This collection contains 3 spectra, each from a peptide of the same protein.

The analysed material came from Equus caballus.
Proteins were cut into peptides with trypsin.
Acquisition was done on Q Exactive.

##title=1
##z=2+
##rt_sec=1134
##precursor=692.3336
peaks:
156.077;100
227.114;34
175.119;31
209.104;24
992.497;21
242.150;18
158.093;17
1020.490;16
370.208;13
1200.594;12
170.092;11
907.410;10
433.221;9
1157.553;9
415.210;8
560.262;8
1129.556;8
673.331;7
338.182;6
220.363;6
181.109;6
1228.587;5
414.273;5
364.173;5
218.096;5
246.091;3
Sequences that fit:
- NMASRPYSIHAH 99%
Labelled peaks:
156.077	y1
209.104	y2-H2O
218.096	a2
227.114	y2
246.091	b2
338.182	int(SIH)
364.173	y3
560.262	b5
907.410	b8
992.497	a9
1020.490	b9
1129.556	a10
1157.553	b10
1200.594	a11
1228.587	b11

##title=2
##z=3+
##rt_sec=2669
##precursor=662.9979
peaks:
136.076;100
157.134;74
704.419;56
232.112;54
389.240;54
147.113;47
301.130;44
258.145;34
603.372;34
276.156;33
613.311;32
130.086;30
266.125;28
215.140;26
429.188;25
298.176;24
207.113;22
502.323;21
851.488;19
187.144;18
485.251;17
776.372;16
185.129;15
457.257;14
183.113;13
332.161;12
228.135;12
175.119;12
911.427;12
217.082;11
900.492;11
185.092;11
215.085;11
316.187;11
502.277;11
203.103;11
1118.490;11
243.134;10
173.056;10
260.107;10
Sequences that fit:
- ALYHQYTDGSFTTILEK 99%
Labelled peaks:
130.086	y1-NH3
136.076	Imm-Y
147.113	y1
157.134	a2
173.056	int(DG)
185.092	int(TT-H2O)
185.129	b2
187.144	int(TI-CO)
203.103	int(TT)
215.140	int(TI)
217.082	int(TD)
243.134	int(LE)
258.145	y2-H2O
266.125	int(HQ)
276.156	y2
298.176	int(TTI-H2O)
301.130	int(YH)
316.187	int(TTI)
389.240	y3
429.188	int(YHQ)
457.257	a4
485.251	b4
502.323	y4
603.372	y5
613.311	b5
704.419	y6
776.372	b6
851.488	y7
1118.490	b10-H2O

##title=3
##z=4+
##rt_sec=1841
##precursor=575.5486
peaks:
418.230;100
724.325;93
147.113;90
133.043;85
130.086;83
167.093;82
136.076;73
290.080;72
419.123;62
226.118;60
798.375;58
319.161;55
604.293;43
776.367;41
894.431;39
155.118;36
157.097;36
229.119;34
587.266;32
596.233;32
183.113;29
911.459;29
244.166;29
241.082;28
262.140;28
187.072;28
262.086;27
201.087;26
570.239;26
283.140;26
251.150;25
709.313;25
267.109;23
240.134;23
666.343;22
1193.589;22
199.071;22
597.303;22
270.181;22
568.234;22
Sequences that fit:
- KAEEEHLGVLGPQLH(cam)ADVGDK 90%
Labelled peaks:
130.086	y1-NH3
147.113	y1
157.097	int(GV)
183.113	b2-NH3
187.072	int(AD)
201.087	int(AE)
226.118	int(PQ)
251.150	int(HL)
262.140	y2
267.109	int(EH)
270.181	int(LGV)
283.140	int(GPQ)
319.161	y3
418.230	y4
570.239	b5-NH3
587.266	b5
597.303	y11²⁺
604.293	y6
724.325	b6
798.375	y7
894.431	b8
911.459	y8
1193.589	y11

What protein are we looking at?
Ceruloplasmin (CP, F6PQ46).

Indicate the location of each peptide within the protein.
ALYHQYTDGSFTTILEK (69-85), KAEEEHLGVLGPQLHADVGDK (799-819), NMASRPYSIHAH (826-837).

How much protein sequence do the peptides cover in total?
In residues: 50 of 1066, or 5%.